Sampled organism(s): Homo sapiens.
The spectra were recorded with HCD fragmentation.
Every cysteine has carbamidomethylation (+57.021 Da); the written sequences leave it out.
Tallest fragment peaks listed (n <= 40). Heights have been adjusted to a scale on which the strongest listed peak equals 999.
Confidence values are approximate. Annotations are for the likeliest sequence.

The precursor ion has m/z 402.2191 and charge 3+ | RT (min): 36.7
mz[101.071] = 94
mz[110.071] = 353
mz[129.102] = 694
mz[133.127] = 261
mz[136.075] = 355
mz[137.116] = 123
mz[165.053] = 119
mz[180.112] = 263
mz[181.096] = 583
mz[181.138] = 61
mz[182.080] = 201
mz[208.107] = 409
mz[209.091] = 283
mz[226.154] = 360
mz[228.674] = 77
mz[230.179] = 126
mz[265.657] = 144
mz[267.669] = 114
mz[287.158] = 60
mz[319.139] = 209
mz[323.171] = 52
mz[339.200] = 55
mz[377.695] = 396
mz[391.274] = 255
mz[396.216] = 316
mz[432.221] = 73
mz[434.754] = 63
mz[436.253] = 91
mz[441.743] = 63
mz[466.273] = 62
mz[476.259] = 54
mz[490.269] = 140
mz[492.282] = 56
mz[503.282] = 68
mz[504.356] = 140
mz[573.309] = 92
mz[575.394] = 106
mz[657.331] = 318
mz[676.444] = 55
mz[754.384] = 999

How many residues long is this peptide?
Residues: 10.

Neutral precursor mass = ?
1203.635 Da, obtained as 3 × (m/z − 1.00728).

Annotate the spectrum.
182.080 (y1 +Y), 319.139 (y2 +H), 432.221 (y3 +I), 657.331 (y5 +PQ), 754.384 (y6 +P), 377.695 (y6(2+)), 441.743 (y7(2+) +K), 490.269 (y8(2+) +P), 323.171 (b3 +QPP), 208.107 (b2-H2O), 209.091 (b2-NH3), 265.657 (b5-H2O(2+)), 434.754 (b8-H2O(2+)), 503.282 (b9-H2O(2+)), 101.071 (a1), 396.216 (p-H2O(3+)), 226.154 (internal PK), 339.200 (internal PQI), 436.253 (internal PPQI), 476.259 (internal PQIH), 573.309 (internal PPQIH), 110.071 (immonium H), 136.075 (immonium Y)

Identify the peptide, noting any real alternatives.
QPPKPPQIHY, probability 99%

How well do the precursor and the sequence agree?
By calculation the m/z is 402.2206, which means an error of -3.8 ppm.

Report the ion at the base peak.
The signal at m/z 754.384 is annotated y6: the last 6 residues (PPQIHY), charge 1+.

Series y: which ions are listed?
y1, y2, y3, y5, y6, y7 and y8.